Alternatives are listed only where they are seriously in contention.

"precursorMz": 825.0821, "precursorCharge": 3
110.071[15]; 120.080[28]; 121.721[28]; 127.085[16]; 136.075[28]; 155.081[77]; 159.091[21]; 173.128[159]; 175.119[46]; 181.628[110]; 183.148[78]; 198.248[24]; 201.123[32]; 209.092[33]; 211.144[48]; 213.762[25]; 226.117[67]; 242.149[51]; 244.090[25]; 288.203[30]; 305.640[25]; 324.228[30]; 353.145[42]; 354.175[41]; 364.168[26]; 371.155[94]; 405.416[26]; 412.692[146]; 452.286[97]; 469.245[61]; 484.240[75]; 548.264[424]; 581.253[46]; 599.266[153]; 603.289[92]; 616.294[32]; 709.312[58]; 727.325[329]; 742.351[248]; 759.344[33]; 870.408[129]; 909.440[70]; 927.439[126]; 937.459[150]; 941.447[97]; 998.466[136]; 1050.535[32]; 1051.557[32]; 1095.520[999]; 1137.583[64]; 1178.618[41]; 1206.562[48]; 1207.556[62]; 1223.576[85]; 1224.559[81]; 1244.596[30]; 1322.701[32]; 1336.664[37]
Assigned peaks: y1 at 175.119 | y6 at 742.351 | y7 at 870.408 | y8 at 941.447 | y9 at 998.466 | y10 at 1095.520 | y10²⁺ at 548.264 | y11 at 1223.576 | y12 at 1336.664 | b2 at 201.123 | b9 at 927.439 | b11 at 1137.583 | y11-NH3 at 1206.562 | y11-H2O²⁺ at 603.289 | a2 at 173.128 | int(PG-CO) at 127.085 | int(PG) at 155.081 | int(LP-CO) at 183.148 | int(LP) at 211.144 | int(QP) at 226.117 | int(LQ) at 242.149 | int(PLL) at 324.228 | int(QPGA) at 354.175 | int(PGSE) at 371.155 | int(QPLL) at 452.286 | int(PGSEL) at 484.240 | int(PGSELD) at 599.266 | immonium F at 120.080 | y11-NH3 13C at 1207.556
Peptide candidates:
1. SLPGSELDQPLLQPGAQGSEFFR - 0.90
Modified residues: none; Elemental formula: C110H169N29O36; Monoisotopic mass: 2472.2285 Da; Mass error: -1.6 ppm; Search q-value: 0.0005; Neutral mass: 2472.224 Da; Residues whose order the peaks leave open: S1-L2, P3-Q9, P10-L11, G18-F22

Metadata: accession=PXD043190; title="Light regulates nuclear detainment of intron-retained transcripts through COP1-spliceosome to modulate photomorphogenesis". Sample species: Arabidopsis thaliana. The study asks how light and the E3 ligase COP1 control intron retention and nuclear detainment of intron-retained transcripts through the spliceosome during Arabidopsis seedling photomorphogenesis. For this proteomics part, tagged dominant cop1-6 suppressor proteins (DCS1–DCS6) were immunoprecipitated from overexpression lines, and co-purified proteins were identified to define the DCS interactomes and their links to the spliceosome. Conditions of this sample: genotype: DCS3 overexpression (HA tag); treatment: immunoprecipitation bait DCS3 (HA tag). Cleaved with trypsin. MS2 spectra: HCD, acquired on Orbitrap Fusion.